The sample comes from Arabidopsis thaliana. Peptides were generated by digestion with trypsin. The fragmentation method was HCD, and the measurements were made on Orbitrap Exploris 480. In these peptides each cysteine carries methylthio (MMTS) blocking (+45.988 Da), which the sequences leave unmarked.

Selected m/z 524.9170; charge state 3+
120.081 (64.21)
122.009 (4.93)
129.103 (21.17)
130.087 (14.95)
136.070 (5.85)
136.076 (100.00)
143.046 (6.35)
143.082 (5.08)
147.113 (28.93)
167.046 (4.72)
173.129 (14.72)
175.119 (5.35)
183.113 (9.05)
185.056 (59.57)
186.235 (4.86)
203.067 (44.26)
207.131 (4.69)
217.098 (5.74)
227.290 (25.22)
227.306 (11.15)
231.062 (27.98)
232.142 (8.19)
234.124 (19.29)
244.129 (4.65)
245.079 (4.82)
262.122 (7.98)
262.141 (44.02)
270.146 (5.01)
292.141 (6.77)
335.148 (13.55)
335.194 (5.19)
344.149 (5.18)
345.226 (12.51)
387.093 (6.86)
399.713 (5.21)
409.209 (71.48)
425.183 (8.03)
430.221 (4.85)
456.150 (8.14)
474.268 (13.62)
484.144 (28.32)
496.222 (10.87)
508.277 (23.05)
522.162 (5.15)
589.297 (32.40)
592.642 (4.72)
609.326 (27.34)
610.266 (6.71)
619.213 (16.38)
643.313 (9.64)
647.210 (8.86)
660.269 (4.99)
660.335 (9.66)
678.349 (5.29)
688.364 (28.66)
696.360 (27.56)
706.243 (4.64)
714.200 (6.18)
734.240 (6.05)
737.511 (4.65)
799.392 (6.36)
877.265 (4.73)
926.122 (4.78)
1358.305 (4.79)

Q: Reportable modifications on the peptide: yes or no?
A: No, none.

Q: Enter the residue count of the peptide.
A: The peptide has 13 residues.

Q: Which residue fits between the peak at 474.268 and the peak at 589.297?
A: They sit 115.029 apart, and that matches aspartate (D) (residue mass 115.027).

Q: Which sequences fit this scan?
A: NFYANFQVDEIGR - 0.99

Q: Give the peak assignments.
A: 136.076: imm. Y, 120.081: imm. F, 589.297: y5, 688.364: y6, 234.124: a2, 474.268: y4, 345.226: y3, 496.222: b4, 232.142: y2, 425.183: b3, 262.122: b2, 610.266: b5, 799.392: y7-NH3, 175.119: y1, 399.713: y7-H2O++, 344.149: internal VDE